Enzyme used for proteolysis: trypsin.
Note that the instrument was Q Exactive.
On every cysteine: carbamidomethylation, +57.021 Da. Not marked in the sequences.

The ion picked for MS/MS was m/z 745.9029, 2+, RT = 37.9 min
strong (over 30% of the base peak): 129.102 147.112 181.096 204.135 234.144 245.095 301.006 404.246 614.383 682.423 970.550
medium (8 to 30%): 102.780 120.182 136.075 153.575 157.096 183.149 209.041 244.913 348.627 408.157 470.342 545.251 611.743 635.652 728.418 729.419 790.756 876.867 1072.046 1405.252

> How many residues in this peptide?
It has 13 residues.

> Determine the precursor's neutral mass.
The expression (m/z − 1.00728) × 2 evaluates to 1489.791 Da.

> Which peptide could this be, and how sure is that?
#1 M[Oxidation]PYINKNPIGLSK (99%)

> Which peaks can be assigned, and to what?
129.102 = y1-H2O; 136.075 = immonium Y; 147.112 = y1; 181.096 = b2-CH4SO; 234.144 = y2; 245.095 = b2; 404.246 = y4; 408.157 = b3; 614.383 = y6; 728.418 = y7; 970.550 = y9

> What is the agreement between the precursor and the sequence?
Theoretical m/z 745.9054; mass error -3.4 ppm.